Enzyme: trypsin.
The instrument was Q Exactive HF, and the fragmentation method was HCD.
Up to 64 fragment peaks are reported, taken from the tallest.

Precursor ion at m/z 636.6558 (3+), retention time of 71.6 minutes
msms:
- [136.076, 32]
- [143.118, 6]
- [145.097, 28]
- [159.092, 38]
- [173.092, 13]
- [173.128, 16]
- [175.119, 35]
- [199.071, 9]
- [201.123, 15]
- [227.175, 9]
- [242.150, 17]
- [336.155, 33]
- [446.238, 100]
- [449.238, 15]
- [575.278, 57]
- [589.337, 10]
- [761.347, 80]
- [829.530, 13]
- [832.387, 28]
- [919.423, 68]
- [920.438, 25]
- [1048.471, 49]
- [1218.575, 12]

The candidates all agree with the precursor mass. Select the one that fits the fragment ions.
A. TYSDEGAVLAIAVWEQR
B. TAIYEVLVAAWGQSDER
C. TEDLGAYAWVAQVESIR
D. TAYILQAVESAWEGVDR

D. Count of matched b and y ions: 1 for A, 3 for B, 1 for C and 10 for D.

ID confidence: secure, 99%
Peaks accounted for: 446.238 -> y4 | 919.423 -> y8 | 575.278 -> y5 | 1048.471 -> y9 | 159.092 -> immonium W | 175.119 -> y1 | 336.155 -> b3 | 136.076 -> immonium Y | 145.097 -> a2 | 832.387 -> y7 | 242.150 -> internal-LQ | 449.238 -> b4 | 173.092 -> b2 | 1218.575 -> y11 | 227.175 -> internal-IL